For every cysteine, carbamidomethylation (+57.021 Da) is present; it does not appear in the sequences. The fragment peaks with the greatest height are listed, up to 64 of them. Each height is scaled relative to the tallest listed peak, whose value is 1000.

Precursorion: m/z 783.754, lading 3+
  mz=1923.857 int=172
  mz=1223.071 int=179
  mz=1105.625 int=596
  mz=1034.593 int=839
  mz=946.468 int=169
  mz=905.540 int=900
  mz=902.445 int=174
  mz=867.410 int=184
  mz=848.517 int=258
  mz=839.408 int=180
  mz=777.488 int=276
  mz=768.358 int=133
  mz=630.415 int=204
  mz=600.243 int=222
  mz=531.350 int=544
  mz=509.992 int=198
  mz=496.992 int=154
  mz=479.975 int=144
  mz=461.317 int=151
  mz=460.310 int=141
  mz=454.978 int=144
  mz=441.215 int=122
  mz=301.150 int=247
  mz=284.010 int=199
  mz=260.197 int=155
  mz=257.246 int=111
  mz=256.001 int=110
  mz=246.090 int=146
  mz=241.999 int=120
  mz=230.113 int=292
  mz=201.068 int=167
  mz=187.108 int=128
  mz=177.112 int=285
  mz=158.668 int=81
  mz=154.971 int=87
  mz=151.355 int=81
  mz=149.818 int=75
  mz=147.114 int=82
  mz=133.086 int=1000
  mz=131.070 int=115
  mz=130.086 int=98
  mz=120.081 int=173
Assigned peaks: 147.114 (y1+ +K), 260.197 (y2+ +I), 460.310 (y4+ +SL), 531.350 (y5+ +A), 630.415 (y6+ +V), 777.488 (y7+ +F), 848.517 (y8+ +A), 905.540 (y9+ +G), 1034.593 (y10+ +E), 1105.625 (y11+ +A), 246.090 (b2+ +MN), 902.445 (b9+), 130.086 (y1-NH3+), 600.243 (b6-NH3+), 187.108 (int. VS), 230.113 (int. TQ), 301.150 (int. TQA), 120.081 (imm. F)
Best candidate: MNSGNLVSVLTQAEGAFVASLIK
Posterior probability: 99%
Modifications: none | Elemental formula: C103H173N27O33S | Intensity explained: 56% | Backbone bonds with an ion: 12 of 22 | Precursor neutral mass: 2348.240 Da

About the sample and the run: The sample analysed here came from Homo sapiens. The method of fragmentation was HCD.